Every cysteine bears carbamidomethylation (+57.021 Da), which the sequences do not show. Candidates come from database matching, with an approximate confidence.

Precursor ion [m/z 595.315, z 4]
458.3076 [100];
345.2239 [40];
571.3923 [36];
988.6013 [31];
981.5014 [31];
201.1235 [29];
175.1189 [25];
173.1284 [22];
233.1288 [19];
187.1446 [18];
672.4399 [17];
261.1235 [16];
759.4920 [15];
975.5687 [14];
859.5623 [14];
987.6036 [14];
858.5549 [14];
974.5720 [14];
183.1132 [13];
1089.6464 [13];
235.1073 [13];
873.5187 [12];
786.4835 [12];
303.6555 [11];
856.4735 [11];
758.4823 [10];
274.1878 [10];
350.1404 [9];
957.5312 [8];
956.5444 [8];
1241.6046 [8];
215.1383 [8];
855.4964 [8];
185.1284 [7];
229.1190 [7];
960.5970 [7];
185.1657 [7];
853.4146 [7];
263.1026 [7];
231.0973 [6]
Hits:
  KKIFDFSDPYYTSNTLLAVR [99%]
Chemical formula: C111H168N26O32
Monoisotopic mass: 2377.2318 Da
Explained intensity: 63%
Cleavages seen: 10 of 19
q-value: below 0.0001
Stretches of unproven order: K1-D8, P9-Y11
Ions assigned: 175.1189 y1 +R, 274.1878 y2 +V, 345.2239 y3 +A, 458.3076 y4 +L, 571.3923 y5 +L, 672.4399 y6 +T, 786.4835 y7 +N, 873.5187 y8 +S, 974.5720 y9 +T, 981.5014 b8, 855.4964 y8-H2O, 956.5444 y9-H2O, 957.5312 y9-NH3, 185.1284 internal-LA, 187.1446 internal-TL-CO, 215.1383 internal-TL, 233.1288 internal-PY-CO, 235.1073 internal-FS, 261.1235 internal-PY, 263.1026 internal-FD, 975.5687 y9+i

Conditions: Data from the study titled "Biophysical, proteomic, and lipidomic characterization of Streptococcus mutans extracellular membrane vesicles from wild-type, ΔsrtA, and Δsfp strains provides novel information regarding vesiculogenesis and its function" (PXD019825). Derived from Streptococcus mutans serotype C. Sample conditions: material: cytoplasmic membrane; medium: Terleckyj defined medium; genotype: wild type. Enzyme used for proteolysis: trypsin. The data come from Q Exactive HF.